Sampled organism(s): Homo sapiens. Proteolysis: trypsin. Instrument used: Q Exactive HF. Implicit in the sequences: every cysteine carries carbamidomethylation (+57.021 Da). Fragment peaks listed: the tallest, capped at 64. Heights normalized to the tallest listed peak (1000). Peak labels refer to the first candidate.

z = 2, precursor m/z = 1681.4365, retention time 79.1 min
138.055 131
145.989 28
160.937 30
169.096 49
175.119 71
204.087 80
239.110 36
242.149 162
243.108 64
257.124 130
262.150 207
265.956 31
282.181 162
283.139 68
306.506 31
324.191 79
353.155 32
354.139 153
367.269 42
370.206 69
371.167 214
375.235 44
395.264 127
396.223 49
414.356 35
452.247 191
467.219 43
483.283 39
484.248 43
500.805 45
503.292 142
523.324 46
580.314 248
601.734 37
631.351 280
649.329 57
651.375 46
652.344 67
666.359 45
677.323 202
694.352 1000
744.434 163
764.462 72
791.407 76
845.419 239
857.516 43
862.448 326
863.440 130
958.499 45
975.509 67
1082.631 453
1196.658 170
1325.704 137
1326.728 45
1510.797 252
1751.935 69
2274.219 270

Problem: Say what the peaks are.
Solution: internal-PA (169.10) | y1 (175.12) | internal-IQ (242.15) | internal-QN (243.11) | internal-QQ (257.12) | y2 (262.15) | internal-PAL (282.18) | internal-NPA (283.14) | b3 (324.19) | internal-IQQ (370.21) | internal-QQN (371.17) | y3 (375.24) | internal-PALL (395.26) | internal-NPAL (396.22) | b4 (452.25) | internal-IQQN (484.25) | y4 (503.29) | internal-PALLQ (523.32) | b5 (580.31) | y5 (631.35) | a6 (666.36) | b6-17 (677.32) | b6 (694.35) | y6 (744.43) | b7 (791.41) | b8-17 (845.42) | y7 (857.52) | b8 (862.45) | b9-17 (958.50) | b9 (975.51) | y9 (1082.63) | y10 (1196.66) | y11 (1325.70) | y13 (1510.80) | y15 (1751.94) | y20 (2274.22)

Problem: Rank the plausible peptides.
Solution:
1. (-17.03)-QVIQQNPALLPALLQQLGQENPQLLQQISR (prob. 0.99)